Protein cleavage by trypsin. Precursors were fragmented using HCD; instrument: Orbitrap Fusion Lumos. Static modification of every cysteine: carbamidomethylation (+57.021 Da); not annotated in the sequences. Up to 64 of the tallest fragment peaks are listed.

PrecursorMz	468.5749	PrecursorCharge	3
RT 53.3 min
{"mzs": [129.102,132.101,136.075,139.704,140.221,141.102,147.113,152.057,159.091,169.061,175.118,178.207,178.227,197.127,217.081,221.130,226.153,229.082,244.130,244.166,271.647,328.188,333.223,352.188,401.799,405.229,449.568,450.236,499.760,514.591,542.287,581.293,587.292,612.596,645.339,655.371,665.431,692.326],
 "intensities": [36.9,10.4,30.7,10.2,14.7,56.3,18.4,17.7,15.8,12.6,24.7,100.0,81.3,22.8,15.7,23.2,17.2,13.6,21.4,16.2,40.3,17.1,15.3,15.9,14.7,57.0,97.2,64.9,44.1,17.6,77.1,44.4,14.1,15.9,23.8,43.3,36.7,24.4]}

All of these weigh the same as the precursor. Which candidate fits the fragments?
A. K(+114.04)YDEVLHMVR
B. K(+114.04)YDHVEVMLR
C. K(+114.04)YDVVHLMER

It is A, K(+114.04)YDEVLHMVR. Counting the matched b and y ions gives 8 for A, 3 for B and 3 for C.

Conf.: near certain
Interpreted peaks: 175.118 = y1; 405.229 = y3; 542.287 = y4; 271.647 = y4++; 655.371 = y5; 328.188 = y5++; 499.760 = y8++; 581.293 = y9++; 136.075 = imm Y